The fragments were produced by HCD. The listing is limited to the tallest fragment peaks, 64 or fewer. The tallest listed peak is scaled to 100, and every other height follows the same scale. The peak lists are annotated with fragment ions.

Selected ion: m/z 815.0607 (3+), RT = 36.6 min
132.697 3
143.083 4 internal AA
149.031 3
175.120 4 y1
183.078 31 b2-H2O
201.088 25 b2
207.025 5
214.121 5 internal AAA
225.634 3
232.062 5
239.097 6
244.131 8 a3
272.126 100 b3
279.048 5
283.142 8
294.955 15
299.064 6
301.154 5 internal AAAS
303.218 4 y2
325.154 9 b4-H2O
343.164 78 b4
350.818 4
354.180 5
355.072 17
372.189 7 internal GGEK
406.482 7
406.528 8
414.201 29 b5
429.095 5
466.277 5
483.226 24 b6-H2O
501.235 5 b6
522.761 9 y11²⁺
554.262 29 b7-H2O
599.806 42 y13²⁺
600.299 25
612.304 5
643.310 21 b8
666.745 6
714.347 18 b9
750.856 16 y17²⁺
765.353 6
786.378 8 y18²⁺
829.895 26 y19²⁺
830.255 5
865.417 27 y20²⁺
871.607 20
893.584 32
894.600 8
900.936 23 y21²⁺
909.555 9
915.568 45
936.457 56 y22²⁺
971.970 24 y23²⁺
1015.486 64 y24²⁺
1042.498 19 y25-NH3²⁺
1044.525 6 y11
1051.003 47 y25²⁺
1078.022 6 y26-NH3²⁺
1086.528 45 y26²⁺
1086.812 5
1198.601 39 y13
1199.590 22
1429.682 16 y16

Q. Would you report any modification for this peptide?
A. Yes. Mods: acetylation on the N-terminus.

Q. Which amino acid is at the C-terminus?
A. Residue: arginine (R).

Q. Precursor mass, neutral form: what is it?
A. 2442.160 Da; that is (m/z − 1.00728) times 3.

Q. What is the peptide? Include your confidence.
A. [Acetyl]-SAAAASAAAASAASGSPGPGEGSAGGEKR (firm)